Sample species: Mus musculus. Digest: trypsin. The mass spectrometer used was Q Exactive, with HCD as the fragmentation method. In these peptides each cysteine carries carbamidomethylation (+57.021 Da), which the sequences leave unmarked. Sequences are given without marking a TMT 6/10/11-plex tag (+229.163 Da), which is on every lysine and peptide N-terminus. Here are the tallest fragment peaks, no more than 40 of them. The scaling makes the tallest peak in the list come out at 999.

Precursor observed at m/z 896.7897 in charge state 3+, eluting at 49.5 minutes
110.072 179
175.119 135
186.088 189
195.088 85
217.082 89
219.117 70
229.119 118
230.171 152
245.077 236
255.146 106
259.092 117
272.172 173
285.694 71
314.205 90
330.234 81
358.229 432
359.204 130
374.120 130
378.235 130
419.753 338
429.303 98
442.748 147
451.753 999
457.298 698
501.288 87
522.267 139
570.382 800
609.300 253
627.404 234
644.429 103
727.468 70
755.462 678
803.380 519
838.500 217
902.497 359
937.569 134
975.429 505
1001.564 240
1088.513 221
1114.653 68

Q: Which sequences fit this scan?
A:
  QVLGQM(ox)VIDEELLGDGHSYSPR (prob. 0.99)

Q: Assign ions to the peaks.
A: y_1 175.119 | y_2 272.172 | y_3 359.204 | y_4 522.267 | y_5 609.300 | y_7 803.380 | y_9 975.429 | y_10 1088.513 | b_1 358.229 | b_2 457.298 | b_3 570.382 | b_4 627.404 | b_5 755.462 | b_6 902.497 | b_7 1001.564 | b_8 1114.653 | y_2-NH3 255.146 | b_6-CH4SO 838.500 | b_7-CH4SO 937.569 | a_1 330.234 | a_2 429.303 | a_5 727.468 | int. GQ 186.088 | int. GH 195.088 | int. DE-CO 217.082 | int. ID 229.119 | int. DE 245.077 | int. EE 259.092 | int. DEE 374.120 | immonium H 110.072 | whole tag 230.171